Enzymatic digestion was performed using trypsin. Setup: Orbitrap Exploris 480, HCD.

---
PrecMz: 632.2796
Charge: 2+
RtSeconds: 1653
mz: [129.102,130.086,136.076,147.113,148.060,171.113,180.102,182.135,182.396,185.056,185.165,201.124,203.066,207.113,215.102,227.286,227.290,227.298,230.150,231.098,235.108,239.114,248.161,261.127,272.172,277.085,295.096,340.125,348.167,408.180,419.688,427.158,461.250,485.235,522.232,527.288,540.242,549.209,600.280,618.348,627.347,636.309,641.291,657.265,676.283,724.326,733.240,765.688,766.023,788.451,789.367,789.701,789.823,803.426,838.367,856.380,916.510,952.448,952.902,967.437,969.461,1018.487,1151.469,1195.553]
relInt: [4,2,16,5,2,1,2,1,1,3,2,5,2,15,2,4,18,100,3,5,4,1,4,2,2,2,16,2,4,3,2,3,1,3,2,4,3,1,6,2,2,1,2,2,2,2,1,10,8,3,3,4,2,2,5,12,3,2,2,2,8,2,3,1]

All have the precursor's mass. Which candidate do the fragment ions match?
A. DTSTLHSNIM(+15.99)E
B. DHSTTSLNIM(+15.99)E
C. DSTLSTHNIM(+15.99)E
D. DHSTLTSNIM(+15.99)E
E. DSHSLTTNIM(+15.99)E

Option E: DSHSLTTNIM(+15.99)E. Matches (b and y ions) = 7 for A, 8 for B, 8 for C, 8 for D and 12 for E.

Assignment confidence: secure
Peak identities:
148.060 → y1
185.056 → b2-H2O
203.066 → b2
231.098 → y2-CH4SO
277.085 → y2-H2O
295.096 → y2
340.125 → b3
408.180 → y3
419.688 → b8-H2O++
427.158 → b4
485.235 → b9++
540.242 → b5
600.280 → parent-CH4SO++
641.291 → b6
724.326 → y6
838.367 → b8-H2O
856.380 → b8
969.461 → b9